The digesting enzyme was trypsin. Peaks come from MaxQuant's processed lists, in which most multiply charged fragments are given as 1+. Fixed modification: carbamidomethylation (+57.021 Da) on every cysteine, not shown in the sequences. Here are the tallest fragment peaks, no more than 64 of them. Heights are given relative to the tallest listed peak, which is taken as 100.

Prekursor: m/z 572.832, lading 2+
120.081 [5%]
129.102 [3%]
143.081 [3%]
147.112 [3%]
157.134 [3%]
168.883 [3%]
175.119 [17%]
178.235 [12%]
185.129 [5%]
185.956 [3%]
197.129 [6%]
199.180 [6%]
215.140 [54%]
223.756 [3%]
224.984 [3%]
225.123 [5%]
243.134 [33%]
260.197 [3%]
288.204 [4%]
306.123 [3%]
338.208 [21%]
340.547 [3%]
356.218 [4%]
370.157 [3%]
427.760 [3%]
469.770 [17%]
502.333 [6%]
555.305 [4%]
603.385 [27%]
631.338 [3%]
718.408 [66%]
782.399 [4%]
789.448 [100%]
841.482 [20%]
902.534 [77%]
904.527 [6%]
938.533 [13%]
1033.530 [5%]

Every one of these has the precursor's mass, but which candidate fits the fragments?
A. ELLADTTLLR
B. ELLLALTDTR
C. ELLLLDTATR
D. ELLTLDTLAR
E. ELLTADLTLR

The answer is A, ELLADTTLLR. The number of matched b and y ions is 9 for A, 5 for B, 5 for C, 5 for D and 7 for E.

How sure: 99%
Fragment ions:
LA-CO internal: 157.134
y1: 175.119
LA internal: 185.129
a2: 215.140
b2-H2O: 225.123
b2: 243.134
y2: 288.204
b3-H2O: 338.208
b3: 356.218
y4: 502.333
y5: 603.385
y6: 718.408
y7: 789.448
y8: 902.534